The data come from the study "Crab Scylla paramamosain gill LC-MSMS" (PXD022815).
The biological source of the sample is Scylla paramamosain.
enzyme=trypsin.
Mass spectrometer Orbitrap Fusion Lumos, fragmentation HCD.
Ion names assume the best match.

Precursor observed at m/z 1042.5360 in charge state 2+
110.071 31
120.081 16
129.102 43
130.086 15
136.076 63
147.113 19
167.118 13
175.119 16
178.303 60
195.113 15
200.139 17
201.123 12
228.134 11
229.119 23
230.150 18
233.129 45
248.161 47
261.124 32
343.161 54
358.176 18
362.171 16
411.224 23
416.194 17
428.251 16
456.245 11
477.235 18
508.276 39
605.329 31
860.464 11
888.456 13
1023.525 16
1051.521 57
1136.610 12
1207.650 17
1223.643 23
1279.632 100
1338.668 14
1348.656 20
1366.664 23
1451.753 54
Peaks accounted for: {"y1 +K": 147.113, "y2 +T": 248.161, "y3 +Y": 411.224, "y4 +P": 508.276, "y5 +P": 605.329, "b2 +ID": 229.119, "b3 +N": 343.161, "b4 +I": 456.245, "b7 +FRE": 888.456, "b8 +Y": 1051.521, "b10 +ID": 1279.632, "b11 +S": 1366.664, "y1-H2O": 129.102, "y1-NH3": 130.086, "y2-H2O": 230.150, "b11-H2O": 1348.656, "a2": 201.123, "a4": 428.251, "a7": 860.464, "a8": 1023.525, "a11": 1338.668, "internal PP-CO": 167.118, "internal PP": 195.113, "internal NI-CO": 200.139, "internal NI": 228.134, "internal PY-CO": 233.129, "internal PY": 261.124, "internal PPY": 358.176, "internal PYT": 362.171, "F immonium": 120.081, "Y immonium": 136.076}
Putative peptide: IDNIFREYIDSLPPYTK (confidence 99%)
PTMs: none | Calculated monoisotopic mass: 2083.0626 Da | Matched intensity: 77% | Bonds covered: 12 of 16 | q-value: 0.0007 | Species: Scylla paramamosain